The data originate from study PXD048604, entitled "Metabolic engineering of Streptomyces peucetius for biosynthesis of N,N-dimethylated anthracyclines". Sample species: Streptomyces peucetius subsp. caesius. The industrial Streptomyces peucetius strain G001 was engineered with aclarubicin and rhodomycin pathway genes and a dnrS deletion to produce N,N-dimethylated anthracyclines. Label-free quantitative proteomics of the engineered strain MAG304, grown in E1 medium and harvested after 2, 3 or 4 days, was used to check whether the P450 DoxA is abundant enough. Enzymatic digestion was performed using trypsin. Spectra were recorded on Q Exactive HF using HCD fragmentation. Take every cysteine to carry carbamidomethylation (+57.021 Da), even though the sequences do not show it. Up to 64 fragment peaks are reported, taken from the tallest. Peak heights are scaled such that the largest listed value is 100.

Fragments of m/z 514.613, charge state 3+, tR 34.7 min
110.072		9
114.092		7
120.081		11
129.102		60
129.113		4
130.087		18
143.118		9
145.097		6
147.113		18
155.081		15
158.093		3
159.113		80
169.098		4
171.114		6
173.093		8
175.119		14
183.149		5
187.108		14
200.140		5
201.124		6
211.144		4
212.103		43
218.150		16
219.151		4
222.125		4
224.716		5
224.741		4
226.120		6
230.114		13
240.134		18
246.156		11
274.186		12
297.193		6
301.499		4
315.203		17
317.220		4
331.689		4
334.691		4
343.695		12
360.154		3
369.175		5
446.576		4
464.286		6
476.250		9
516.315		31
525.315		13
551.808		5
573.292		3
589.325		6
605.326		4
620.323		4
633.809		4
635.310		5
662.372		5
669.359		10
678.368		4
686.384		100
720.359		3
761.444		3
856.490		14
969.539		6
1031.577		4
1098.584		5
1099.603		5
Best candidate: SVEKEFTEKFVAK [firm, 99%]
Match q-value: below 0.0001
From protein: Aldehyde dehydrogenase family protein (OGH68_20345, A0ABY6I9A5)
Organism: Streptomyces peucetius
Precursor neutral mass: 1540.817 Da
Order taken from the database: S1-V2, E3-K4, T7-K9
Marked peaks:
imm(F)	120.081
y1-H2O	129.102
y1-NH3	130.087
y1	147.113
y3^2	159.113
b2-H2O	169.098
b2	187.108
y2-H2O	200.140
y2-NH3	201.124
y2	218.150
y3	317.220
y4	464.286
b5	573.292
y10-NH3^2	605.326
y11-H2O^2	669.359
y11^2	678.368
b6	720.359
y8	969.539
y9	1098.584